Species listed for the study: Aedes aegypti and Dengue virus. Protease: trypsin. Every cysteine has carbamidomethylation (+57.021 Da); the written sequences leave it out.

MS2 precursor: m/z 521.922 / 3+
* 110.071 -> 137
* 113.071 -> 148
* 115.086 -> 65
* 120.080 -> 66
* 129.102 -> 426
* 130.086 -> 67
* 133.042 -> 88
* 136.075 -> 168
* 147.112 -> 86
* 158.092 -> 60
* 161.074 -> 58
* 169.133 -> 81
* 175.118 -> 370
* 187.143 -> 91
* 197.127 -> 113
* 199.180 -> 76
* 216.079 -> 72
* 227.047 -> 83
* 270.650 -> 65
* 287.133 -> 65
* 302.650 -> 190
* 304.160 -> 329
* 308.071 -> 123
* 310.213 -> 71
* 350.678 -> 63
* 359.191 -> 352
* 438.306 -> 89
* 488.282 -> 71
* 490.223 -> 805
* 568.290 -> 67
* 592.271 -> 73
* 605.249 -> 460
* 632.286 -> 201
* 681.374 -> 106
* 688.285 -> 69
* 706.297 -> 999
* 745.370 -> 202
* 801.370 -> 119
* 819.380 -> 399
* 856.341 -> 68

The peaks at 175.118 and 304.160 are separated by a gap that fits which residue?
Measured gap 129.042 versus residue mass 129.043: a match to glutamate (E).

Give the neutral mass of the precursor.
It is 1562.744 Da, since (m/z − 1.00728) × 3 gives that value.

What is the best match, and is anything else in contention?
CM[Oxidation]KPVILTDGEER
Confidence: 99%

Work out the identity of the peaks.
m/z 175.118: y1
m/z 304.160: y2
m/z 490.223: y4
m/z 605.249: y5
m/z 706.297: y6
m/z 819.380: y7
m/z 308.071: b2
m/z 632.286: b5
m/z 745.370: b6
m/z 158.092: y1-NH3
m/z 287.133: y2-NH3
m/z 688.285: y6-H2O
m/z 801.370: y7-H2O
m/z 568.290: b5-CH4SO
m/z 681.374: b6-CH4SO
m/z 133.042: a1
m/z 169.133: int. PV-CO
m/z 197.127: int. PV
m/z 310.213: int. PVI
m/z 438.306: int. KPVI

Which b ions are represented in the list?
b2, b5 and b6.